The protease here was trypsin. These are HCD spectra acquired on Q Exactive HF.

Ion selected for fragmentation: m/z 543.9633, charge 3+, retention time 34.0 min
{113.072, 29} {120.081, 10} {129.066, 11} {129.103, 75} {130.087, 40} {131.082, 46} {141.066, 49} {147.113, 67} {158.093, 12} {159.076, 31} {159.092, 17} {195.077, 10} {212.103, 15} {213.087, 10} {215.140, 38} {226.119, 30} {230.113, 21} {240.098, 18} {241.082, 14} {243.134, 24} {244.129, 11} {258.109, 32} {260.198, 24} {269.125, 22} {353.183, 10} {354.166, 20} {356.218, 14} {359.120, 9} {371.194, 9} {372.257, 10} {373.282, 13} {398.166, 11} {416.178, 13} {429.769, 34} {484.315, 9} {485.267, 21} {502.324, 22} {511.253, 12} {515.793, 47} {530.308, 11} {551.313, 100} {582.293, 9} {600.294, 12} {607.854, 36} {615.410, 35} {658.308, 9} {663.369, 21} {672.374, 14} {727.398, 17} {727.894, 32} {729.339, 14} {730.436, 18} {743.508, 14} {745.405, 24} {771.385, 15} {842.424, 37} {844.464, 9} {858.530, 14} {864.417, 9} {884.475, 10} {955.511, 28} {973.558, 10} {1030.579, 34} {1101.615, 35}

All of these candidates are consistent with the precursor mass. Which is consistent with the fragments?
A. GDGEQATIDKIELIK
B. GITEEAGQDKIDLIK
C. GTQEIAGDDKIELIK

Answer: C
Counting the matched b and y ions gives 10 for A, 4 for B and 19 for C.

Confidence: 99%
Interpreted peaks: 129.066: internal AG; 129.103: y1-H2O; 130.087: y1-NH3; 131.082: a2; 141.066: b2-H2O; 147.113: y1; 159.076: b2; 212.103: internal TQ-H2O; 215.140: internal EI-CO; 230.113: internal TQ; 240.098: internal QE-H2O; 243.134: internal EI; 244.129: internal DK; 258.109: internal QE; 260.198: y2; 269.125: b3-H2O; 353.183: internal QEI-H2O; 356.218: internal IEL; 359.120: internal AGDD; 371.194: internal QEI; 372.257: y6 2+; 373.282: y3; 398.166: b4-H2O; 416.178: b4; 429.769: y7 2+; 484.315: y4-H2O; 502.324: y4; 511.253: b5-H2O; 515.793: y9 2+; 551.313: y10 2+; 582.293: b6-H2O; 600.294: b6; 607.854: y11 2+; 615.410: y5; 663.369: y12-H2O 2+; 672.374: y12 2+; 727.398: y13-H2O 2+; 727.894: y13-NH3 2+; 743.508: y6; 858.530: y7; 973.558: y8; 1030.579: y9; 1101.615: y10